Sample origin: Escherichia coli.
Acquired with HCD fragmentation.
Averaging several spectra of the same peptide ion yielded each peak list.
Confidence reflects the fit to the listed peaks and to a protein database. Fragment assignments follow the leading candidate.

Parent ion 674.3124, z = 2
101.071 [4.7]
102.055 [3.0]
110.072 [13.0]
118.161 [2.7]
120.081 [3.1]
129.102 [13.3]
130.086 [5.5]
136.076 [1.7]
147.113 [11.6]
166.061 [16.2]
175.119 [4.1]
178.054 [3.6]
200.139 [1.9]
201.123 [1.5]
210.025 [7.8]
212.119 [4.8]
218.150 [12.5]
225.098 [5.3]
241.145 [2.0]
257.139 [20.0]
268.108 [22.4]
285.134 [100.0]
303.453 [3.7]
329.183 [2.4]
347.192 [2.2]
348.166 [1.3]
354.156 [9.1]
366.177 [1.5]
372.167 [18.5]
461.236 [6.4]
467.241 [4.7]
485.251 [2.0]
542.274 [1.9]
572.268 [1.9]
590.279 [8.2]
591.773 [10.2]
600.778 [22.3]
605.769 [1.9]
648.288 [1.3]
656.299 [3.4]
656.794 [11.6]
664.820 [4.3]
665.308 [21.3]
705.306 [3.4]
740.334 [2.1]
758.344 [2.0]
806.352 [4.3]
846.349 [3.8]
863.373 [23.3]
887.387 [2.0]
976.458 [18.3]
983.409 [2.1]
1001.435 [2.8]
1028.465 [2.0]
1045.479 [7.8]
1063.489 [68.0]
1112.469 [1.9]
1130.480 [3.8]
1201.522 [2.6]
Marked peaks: 147.113 [y1], 218.150 [y2], 347.192 [y3], 461.236 [y4], 590.279 [y5], 705.306 [y6], 806.352 [y7], 863.373 [y8], 976.458 [y9], 1063.489 [y10], 600.778 [y11^2+], 285.134 [b2], 372.167 [b3], 485.251 [b4], 542.274 [b5], 758.344 [b7], 887.387 [b8], 1001.435 [b9], 1130.480 [b10], 1201.522 [b11], 129.102 [y1-18], 130.086 [y1-17], 200.139 [y2-18], 201.123 [y2-17], 329.183 [y3-18], 572.268 [y5-18], 846.349 [y8-17], 1045.479 [y10-18], 591.773 [y11-18^2+], 354.156 [b3-18], 467.241 [b4-18], 740.334 [b7-18], 1112.469 [b10-18], 257.139 [a2], 665.308 [precursor-18^2+], 225.098 [internal HS], 102.055 [imm. E], 110.072 [imm. H], 120.081 [imm. F]
Interpretation: FHSLGTDENEAK (very high, 99%)
PTMs: none
Chemical formula: C57H86N16O22
Calculated mass: 1346.6103 Da
Share of listed intensity explained: 81%